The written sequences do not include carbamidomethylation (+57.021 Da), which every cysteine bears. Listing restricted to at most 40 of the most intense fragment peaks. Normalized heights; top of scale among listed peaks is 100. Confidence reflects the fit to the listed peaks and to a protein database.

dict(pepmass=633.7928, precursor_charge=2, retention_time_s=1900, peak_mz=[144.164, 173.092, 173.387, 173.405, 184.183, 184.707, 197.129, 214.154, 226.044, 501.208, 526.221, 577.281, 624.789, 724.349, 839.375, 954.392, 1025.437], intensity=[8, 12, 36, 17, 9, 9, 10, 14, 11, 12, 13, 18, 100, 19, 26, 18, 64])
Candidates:
1. QLADDFCQ(deam)IR, probability 95%
PTMs: deamidation on Q8 | Calculated mass: 1265.5710 Da | Mass error: +0.0 ppm | Cleavages seen: 5 of 9 | Protein: Anthranilate synthase component 1 (trpE, A0A0D8FUL2) | Measured neutral mass: 1265.571 Da
Peak labels: a(2) = 214.154 | b(5)-NH3 = 526.221 | y(4) = 577.281 | precursor-H2O^2 = 624.789 | y(5) = 724.349 | y(6) = 839.375 | y(7) = 954.392 | y(8) = 1025.437

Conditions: Biological source: Ferrimicrobium acidiphilum DSM 19497. Conditions of this sample: run type: fraction series; strain: DSM 19497; material: cells; fraction: basic reverse phase fraction 04. Proteolysis: trypsin. How were the spectra acquired? On Orbitrap Fusion, using HCD.